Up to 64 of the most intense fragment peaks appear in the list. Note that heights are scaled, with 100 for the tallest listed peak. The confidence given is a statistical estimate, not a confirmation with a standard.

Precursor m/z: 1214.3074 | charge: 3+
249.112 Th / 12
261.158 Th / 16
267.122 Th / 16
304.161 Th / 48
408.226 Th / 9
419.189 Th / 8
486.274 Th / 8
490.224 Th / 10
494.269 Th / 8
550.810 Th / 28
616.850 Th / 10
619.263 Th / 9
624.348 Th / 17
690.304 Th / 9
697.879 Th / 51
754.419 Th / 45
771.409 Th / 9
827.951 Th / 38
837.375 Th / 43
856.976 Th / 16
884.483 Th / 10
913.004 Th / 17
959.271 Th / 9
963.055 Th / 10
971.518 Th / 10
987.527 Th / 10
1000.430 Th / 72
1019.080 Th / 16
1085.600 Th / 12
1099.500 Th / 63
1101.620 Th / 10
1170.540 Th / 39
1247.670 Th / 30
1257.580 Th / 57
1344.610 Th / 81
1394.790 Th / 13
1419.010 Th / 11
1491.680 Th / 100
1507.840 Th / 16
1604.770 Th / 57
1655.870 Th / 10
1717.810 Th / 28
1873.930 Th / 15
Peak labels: 261.16 IF internal, 304.16 y2, 408.23 IFF internal, 419.19 y3, 490.22 y4, 494.27 b9 2+, 550.81 b10 2+, 619.26 y5, 624.35 b11 2+, 690.30 y6, 697.88 b12 2+, 754.42 b13 2+, 827.95 b14 2+, 837.38 y7, 884.48 b15 2+, 913.00 b16 2+, 987.53 b9, 1000.43 y8, 1019.08 b18 2+, 1099.50 y9, 1170.54 y10, 1247.67 b11, 1257.58 y11, 1344.61 y12, 1491.68 y13, 1507.84 b13, 1604.77 y14, 1717.81 y15, 1873.93 y17
Possible identities: {"ASM[+15.9949]RELGLLIFFLFIGVILFSSAVYFAEADER": 0.99}
Mods: oxidation on M3
Chemical formula: C173H262N38O46S
Theoretical neutral mass: 3639.9051 Da
Error: -1.3 ppm
Intensity explained: 86%
Protein's organism: Mus musculus
Neutral mass: 3639.900 Da

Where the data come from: This sample is of Mus musculus origin. Conditions of this sample: material: brain. Peptides were generated by digestion with trypsin. Instrument | Q Exactive.